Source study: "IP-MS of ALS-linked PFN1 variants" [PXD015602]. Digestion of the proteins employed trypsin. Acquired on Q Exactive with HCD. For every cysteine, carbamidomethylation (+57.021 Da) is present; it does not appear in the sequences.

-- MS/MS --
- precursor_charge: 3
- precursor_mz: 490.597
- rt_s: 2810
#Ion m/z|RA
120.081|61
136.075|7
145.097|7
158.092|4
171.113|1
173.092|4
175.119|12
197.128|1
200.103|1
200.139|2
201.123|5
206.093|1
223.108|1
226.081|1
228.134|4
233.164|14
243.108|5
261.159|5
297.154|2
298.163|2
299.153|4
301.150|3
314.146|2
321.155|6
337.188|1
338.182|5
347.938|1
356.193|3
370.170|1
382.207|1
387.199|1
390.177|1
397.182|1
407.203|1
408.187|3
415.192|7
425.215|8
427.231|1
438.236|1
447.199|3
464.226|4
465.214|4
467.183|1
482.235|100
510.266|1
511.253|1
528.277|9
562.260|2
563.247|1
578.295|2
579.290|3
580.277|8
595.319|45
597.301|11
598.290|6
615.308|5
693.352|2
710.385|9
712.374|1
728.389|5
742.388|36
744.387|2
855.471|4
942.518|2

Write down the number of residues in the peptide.
A total of 13 residues.

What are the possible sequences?
TAQNLSIFLGSYR
How sure: 0.99

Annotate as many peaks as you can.
482.24 -> y4+ | 120.08 -> F immonium | 595.32 -> y5+ | 742.39 -> y6+ | 233.16 -> internal-IF-CO | 175.12 -> y1+ | 597.30 -> b6-H2O+ | 528.28 -> b5+ | 710.39 -> b7-H2O+ | 425.22 -> y3+ | 145.10 -> a2+ | 136.08 -> Y immonium | 415.19 -> b4+ | 321.16 -> y2-NH3+ | 243.11 -> internal-QN | 615.31 -> b6+ | 338.18 -> y2+ | 201.12 -> internal-LS | 261.16 -> internal-IF | 728.39 -> b7+ | 465.21 -> y4-NH3+ | 228.13 -> internal-NL | 173.09 -> b2+ | 855.47 -> y7+ | 158.09 -> y1-NH3+ | 464.23 -> y4-H2O+ | 356.19 -> internal-QNL | 408.19 -> y3-NH3+ | 301.15 -> b3+ | 314.15 -> internal-AQN | 200.14 -> internal-NL-CO | 298.16 -> y5++ | 578.30 -> y5-NH3+ | 387.20 -> a4+ | 397.18 -> b4-H2O+ | 200.10 -> internal-AQ | 171.11 -> internal-LG | 427.23 -> internal-AQNL | 511.25 -> b5-NH3+ | 407.20 -> y3-H2O+ | 510.27 -> b5-H2O+

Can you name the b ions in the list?
b2, b3, b4, b5, b6 and b7.

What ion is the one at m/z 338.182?
m/z: 338.182 | Ion: y2+ | Description: the last 2 residues (YR), charge 1+

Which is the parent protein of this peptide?
Protein diaphanous homolog 2 (DIAPH2, O60879), residues 713 to 725.